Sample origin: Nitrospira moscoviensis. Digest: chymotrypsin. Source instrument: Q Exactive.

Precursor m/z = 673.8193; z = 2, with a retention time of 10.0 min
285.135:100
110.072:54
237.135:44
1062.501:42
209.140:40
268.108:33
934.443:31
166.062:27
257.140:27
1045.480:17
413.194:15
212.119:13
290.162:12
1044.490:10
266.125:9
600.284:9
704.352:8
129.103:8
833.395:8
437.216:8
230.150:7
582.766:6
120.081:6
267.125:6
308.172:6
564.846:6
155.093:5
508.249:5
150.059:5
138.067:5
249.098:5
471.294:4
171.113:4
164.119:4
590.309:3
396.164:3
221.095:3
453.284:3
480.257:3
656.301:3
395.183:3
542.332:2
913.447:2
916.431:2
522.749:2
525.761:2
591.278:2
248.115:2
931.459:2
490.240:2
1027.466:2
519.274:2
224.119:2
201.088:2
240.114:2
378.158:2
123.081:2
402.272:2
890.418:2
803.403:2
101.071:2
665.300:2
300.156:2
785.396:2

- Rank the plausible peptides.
  FHQTENARAAAM (very strong)

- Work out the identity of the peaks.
  imm Q at 101.071, imm H at 110.072, imm F at 120.081, y1 at 150.059, y2 at 221.095, a2 at 257.140, internal HQ at 266.125, b2-H2O at 267.125, b2 at 285.135, b3-H2O at 395.183, b3-NH3 at 396.164, b3 at 413.194, y5 at 519.274, y10-H2O 2+ at 522.749, y6 at 590.309, y11-H2O 2+ at 591.278, y11 2+ at 600.284, precursor-NH3 2+ at 665.300, y7 at 704.352, y8 at 833.395, y9-H2O at 916.431, y9 at 934.443, y10-H2O at 1044.490, y10-NH3 at 1045.480, y10 at 1062.501

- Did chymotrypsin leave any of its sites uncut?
  1, on the C-terminal side of F1.

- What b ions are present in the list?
  b2 and b3.

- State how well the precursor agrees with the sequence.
  A theoretical m/z of 673.8171 puts the error at +3.2 ppm.